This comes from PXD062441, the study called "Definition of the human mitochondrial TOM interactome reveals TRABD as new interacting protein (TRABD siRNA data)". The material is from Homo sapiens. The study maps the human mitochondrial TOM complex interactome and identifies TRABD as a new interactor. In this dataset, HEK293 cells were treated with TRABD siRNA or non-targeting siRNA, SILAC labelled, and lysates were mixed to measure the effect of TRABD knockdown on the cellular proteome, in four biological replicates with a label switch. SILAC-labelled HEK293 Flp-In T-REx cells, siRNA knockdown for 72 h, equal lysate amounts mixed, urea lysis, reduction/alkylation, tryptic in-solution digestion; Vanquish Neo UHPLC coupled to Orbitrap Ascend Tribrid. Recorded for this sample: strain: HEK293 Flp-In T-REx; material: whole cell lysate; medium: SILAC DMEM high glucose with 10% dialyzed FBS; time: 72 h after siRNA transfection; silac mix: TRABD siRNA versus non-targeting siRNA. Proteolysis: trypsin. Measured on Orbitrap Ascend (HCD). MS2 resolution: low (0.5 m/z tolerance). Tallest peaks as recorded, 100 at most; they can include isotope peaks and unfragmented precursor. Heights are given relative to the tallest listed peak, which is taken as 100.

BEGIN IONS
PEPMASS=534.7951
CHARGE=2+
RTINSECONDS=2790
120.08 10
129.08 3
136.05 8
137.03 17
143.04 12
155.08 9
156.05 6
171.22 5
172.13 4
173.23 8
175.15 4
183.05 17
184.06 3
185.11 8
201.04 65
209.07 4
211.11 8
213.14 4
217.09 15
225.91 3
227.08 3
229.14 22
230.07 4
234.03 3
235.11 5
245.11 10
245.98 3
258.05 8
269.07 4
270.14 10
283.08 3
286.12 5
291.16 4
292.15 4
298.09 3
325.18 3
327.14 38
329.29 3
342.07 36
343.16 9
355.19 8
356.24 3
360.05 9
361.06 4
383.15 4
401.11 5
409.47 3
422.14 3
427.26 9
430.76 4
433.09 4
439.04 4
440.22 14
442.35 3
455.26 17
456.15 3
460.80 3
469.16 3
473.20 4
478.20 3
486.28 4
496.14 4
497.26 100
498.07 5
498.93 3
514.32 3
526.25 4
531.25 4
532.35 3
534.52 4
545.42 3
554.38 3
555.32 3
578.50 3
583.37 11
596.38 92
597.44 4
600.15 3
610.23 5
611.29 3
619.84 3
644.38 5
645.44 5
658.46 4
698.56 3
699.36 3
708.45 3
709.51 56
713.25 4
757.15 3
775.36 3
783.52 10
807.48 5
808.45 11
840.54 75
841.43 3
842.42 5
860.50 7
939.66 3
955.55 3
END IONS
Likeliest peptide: EVMLVGIGDK(+8), very high, 99%
Elemental formula: C40[13C]6H81N9[15N]2O15S
Calculated monoisotopic mass: 1067.5776 Da
Share of listed intensity explained: 60%
Backbone bonds with an ion: 8 of 9
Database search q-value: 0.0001
Protein's organism: Homo sapiens
Order taken from the database: E1-V2
Fragment matches: y1 (155.08) | y2 (270.14) | y3 (327.14) | y4 (440.22) | y5 (497.26) | y6 (596.38) | y7 (709.51) | y8 (840.54) | b2 (229.14) | b3 (360.05) | b4 (473.20) | y1-H2O (137.03) | b2-H2O (211.11) | b3-H2O (342.07) | b4-H2O (455.26) | b5-H2O (554.38) | a2 (201.04) | b4-H2O+i (456.15) | y5+i (498.07) | y6+i (597.44) | y8+i (841.43)